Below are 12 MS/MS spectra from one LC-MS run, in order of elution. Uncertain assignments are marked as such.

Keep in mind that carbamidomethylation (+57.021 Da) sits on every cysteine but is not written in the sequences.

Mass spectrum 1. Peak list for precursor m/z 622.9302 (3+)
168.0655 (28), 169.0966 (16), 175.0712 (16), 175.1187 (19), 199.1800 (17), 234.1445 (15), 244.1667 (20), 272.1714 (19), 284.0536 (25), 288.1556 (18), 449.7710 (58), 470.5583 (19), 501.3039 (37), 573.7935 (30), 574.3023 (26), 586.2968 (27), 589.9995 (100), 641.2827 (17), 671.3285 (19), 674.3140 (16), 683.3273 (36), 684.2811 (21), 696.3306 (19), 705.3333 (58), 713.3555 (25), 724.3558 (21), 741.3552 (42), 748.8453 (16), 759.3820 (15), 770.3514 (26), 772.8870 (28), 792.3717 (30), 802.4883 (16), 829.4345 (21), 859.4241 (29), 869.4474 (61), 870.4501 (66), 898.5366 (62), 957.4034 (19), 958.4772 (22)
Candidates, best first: unknown

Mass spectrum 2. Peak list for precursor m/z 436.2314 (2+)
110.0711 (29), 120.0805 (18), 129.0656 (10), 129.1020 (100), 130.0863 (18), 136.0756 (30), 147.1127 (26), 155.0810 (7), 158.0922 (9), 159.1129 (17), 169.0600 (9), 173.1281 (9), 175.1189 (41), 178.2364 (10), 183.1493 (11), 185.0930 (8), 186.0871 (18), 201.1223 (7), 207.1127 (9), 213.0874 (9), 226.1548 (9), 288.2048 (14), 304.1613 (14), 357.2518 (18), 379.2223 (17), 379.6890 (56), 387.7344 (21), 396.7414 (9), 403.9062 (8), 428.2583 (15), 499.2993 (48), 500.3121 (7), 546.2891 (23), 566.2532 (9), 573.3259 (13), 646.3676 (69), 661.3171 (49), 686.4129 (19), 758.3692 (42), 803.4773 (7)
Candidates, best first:
1. IPDEELR (prob. 95%)
Monoisotopic mass: 870.4447 Da | Order not fixed by the main ion series: none
Labelled peaks: 158.0922 = y1-NH3+, 175.1189 = y1+, 183.1493 = a2+, 288.2048 = y2+, 379.6890 = y6++, 546.2891 = y4+, 661.3171 = y5+, 758.3692 = y6+

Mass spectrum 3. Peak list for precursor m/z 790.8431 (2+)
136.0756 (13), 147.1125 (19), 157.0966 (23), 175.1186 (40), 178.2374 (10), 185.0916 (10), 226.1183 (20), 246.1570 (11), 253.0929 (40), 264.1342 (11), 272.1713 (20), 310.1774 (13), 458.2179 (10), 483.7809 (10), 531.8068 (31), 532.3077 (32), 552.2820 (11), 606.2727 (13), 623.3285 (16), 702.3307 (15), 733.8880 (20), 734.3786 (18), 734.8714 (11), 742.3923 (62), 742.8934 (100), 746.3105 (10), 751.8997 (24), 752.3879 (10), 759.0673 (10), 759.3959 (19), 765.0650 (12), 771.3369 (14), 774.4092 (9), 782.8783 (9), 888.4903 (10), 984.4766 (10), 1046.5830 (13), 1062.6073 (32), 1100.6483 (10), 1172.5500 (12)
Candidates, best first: not identified

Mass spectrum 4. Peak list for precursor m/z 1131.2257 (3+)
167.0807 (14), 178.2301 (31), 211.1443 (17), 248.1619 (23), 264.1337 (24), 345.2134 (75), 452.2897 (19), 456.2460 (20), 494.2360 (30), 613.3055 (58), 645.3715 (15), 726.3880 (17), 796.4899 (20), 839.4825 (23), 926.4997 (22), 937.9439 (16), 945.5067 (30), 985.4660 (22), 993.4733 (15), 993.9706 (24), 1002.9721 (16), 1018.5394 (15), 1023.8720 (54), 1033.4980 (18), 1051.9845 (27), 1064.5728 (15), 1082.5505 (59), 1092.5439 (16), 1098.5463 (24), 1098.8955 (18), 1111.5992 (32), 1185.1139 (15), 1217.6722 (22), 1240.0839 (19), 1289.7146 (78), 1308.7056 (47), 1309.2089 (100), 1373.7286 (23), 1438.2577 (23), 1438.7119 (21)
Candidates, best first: no peptide assigned

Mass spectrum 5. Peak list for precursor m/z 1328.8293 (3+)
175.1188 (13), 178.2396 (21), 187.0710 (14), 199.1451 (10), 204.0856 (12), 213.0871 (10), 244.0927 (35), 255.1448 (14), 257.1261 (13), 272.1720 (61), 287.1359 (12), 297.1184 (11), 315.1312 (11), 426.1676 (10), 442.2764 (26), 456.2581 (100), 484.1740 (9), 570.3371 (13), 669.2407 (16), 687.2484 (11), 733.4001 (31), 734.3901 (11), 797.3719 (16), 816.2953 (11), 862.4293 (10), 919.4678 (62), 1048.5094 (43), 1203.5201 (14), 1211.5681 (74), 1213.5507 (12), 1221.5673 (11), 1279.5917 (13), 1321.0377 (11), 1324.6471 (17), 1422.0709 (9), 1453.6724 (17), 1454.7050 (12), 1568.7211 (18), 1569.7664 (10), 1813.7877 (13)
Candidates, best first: no reliable match

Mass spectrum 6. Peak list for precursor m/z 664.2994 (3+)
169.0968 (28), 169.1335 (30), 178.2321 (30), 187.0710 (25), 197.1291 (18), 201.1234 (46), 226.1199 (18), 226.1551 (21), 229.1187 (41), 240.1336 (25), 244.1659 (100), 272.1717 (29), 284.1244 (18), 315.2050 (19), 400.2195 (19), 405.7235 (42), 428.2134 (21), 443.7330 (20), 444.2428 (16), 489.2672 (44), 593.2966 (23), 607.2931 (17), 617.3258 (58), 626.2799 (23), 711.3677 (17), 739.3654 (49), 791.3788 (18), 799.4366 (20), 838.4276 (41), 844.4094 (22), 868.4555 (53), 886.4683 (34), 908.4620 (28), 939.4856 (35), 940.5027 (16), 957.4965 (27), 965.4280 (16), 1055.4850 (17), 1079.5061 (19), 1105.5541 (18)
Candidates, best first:
1. VEQALS(ph)EVASS(ph)LQSSAPK (prob. 95%)
Monoisotopic mass: 1989.8697 Da | Protein's organism: Mus musculus | Order not fixed by the main ion series: V1-E2, Q3-A4, L5-V8, A9-L12, P17-K18
Labelled peaks: 169.0968 = AP internal, 201.1234 = a2+, 226.1551 = y2-H2O+, 229.1187 = b2+, 244.1659 = y2+, 315.2050 = y3+, 400.2195 = y8-H3PO4++, 428.2134 = b4+, 443.7330 = y9-H3PO4++, 489.2672 = y5+, 617.3258 = y6+, 739.3654 = b7-H3PO4+, 799.4366 = y8-H3PO4+, 838.4276 = b8-H3PO4+, 886.4683 = y9-H3PO4+, 957.4965 = y10-H3PO4+, 1055.4850 = y10+

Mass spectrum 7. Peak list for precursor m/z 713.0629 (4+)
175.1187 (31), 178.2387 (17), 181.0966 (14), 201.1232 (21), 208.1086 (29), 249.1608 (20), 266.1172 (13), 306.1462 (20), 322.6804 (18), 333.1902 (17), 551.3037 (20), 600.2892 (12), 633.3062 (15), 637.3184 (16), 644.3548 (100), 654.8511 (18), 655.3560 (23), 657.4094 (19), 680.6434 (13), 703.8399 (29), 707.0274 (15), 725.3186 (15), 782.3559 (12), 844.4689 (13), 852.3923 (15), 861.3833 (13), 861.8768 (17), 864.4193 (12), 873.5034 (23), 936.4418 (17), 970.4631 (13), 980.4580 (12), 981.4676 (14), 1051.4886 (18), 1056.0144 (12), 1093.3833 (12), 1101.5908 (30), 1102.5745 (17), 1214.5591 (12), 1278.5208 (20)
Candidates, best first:
1. SSMASS(ph)PISSISADSFYADIDHHTSR (prob. 40%)
2. S(ph)SMASSPISSISADSFYADIDHHTSR (prob. 10%)
3. SS(ph)MASSPISSISADSFYADIDHHTSR (prob. 10%)
4. SSMAS(ph)SPISSISADSFYADIDHHTSR (prob. 10%)
5. other (prob. 30%)
The peaks do not settle the modification site.
Labelled peaks for the leading candidate: 175.1187 = y1+, 637.3184 = y5+, 861.3833 = y15++, 980.4580 = y8+, 981.4676 = y8+ iso1, 1051.4886 = y9+, 1214.5591 = y10+

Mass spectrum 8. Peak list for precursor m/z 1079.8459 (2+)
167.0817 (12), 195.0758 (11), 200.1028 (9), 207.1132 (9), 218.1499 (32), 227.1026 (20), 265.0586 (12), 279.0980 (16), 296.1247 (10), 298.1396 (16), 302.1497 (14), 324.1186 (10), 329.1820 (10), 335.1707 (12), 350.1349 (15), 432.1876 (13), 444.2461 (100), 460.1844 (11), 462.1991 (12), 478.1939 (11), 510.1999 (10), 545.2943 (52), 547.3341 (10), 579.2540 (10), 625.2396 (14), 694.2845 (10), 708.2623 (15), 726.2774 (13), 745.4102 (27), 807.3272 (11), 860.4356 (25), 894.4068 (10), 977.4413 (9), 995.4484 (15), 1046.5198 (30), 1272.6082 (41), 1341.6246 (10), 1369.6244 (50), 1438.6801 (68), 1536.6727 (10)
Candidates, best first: no peptide assigned

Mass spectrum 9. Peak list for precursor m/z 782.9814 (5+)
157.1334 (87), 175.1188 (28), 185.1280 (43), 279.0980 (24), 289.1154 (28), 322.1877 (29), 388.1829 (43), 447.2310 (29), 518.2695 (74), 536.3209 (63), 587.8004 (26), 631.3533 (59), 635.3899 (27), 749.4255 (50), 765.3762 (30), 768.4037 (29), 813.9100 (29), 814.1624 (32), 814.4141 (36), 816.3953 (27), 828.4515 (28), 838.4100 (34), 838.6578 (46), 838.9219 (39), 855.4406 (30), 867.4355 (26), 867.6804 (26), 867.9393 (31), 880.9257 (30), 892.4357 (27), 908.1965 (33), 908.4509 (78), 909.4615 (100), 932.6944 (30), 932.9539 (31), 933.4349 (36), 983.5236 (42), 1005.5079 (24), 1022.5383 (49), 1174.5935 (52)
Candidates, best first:
1. ALYDVAEAEERFPAAARPRS(ph)PS(ph)PISTLSHLAGSAGR (prob. 25%)
2. ALYDVAEAEERFPAAARPRS(ph)PSPIS(ph)TLSHLAGSAGR (prob. 10%)
3. ALYDVAEAEERFPAAARPRSPS(ph)PIS(ph)TLSHLAGSAGR (prob. 10%)
4. ALYDVAEAEERFPAAARPRS(ph)PSPIST(ph)LSHLAGSAGR (prob. 5%)
5. other (prob. 50%)
The peaks do not settle the modification site.
Labelled peaks for the leading candidate: 157.1334 = a2+, 175.1188 = y1+, 185.1280 = b2+, 447.2310 = y5+, 518.2695 = y6+, 631.3533 = y7+, 768.4037 = y8+, 838.4100 = y9-NH3+, 855.4406 = y9+
Another precursor seems to contribute: SSNVLSEDQDSYLCNVTLFR, 3+, precursor 783.03. Ions: 289.1154 = b3+, 322.1877 = y2+, 388.1829 = b4+, 536.3209 = y4+, 635.3899 = y5+, 749.4255 = y6+, 909.4615 = y7+, 1022.5383 = y8+

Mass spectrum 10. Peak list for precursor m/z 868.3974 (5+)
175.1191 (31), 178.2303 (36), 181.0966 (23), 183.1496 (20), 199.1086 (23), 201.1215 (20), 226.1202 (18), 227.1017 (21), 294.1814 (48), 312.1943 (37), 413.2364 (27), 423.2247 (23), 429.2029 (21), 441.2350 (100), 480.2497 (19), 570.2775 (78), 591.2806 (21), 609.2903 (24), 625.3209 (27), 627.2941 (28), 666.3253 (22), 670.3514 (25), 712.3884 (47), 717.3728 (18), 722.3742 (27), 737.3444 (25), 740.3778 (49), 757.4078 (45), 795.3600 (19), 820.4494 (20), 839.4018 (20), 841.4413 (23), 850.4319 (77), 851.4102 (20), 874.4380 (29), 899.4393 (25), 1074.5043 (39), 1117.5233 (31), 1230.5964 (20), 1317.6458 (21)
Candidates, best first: unknown

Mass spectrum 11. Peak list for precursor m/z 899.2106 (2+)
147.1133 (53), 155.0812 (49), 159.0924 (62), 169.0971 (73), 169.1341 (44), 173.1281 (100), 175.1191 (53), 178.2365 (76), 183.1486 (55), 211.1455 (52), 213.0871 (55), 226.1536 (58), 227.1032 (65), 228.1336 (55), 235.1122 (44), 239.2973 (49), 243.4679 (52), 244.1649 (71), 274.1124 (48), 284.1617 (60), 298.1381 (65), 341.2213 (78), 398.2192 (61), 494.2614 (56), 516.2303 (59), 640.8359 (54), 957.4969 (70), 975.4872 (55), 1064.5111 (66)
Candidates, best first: no peptide assigned

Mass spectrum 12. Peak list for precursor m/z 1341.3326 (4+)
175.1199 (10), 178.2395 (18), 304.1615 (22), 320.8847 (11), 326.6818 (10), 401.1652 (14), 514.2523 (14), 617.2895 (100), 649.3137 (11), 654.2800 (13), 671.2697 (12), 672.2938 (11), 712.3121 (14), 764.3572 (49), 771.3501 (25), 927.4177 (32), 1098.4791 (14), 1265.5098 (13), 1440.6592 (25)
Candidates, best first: no peptide assigned

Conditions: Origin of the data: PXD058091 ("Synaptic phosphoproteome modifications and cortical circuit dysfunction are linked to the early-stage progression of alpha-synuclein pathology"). Sample: Mus musculus. The sample: strain: C57; material: sensorimotor cortex homogenate; treatment: monomeric alpha-synuclein (control); time: 3 months post-injection; extract: phosphopeptide enrichment (PolyMAC). Digestion protease: trypsin. Spectra were recorded on Orbitrap Fusion Lumos using HCD fragmentation.